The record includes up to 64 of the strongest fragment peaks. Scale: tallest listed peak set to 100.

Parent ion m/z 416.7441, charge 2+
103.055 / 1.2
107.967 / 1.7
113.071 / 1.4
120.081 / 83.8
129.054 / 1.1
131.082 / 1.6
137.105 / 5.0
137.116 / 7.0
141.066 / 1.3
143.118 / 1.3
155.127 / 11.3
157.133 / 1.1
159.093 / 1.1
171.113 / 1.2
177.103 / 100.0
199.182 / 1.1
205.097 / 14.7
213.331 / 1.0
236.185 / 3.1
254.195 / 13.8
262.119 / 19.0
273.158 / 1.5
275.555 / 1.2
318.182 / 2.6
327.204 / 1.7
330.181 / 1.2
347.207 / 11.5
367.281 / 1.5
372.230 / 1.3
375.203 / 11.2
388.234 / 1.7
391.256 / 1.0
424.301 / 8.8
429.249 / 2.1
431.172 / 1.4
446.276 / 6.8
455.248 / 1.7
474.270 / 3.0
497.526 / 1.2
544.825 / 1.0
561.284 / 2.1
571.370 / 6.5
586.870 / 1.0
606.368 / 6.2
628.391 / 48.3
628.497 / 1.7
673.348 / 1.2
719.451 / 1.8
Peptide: GFGFGLVK[Label:13C(6)15N(2)]
Conf.: 99%
Modifications: a heavy SILAC label on K8; Formula: C35[13C]6H61N7[15N]2O9; Backbone bonds with an ion: 7 of 7; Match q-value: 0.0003; Source protein: Non-selective voltage-gated ion channel VDAC2 (VDAC2, P45880); Protein positions: 32-39; Organism: Homo sapiens
Ions assigned:
155.13	y1
254.20	y2
367.28	y3
424.30	y4
571.37	y5
628.39	y6
388.23	y7^2+
205.10	b2
262.12	b3
137.12	y1-H2O
236.19	y2-H2O
561.28	b6-H2O
177.10	a2
143.12	int. GL-CO
171.11	int. GL
318.18	int. FGL
375.20	int. GFGL
120.08	immonium F

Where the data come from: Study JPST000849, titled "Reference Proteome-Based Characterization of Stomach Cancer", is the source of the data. The specimen is from Homo sapiens. The sample: strain: MKN-45; material: cells; health: stomach cancer; fraction: fraction 7. The proteins had been digested by trypsin. MS instrument: Q Exactive | fragmentation: HCD.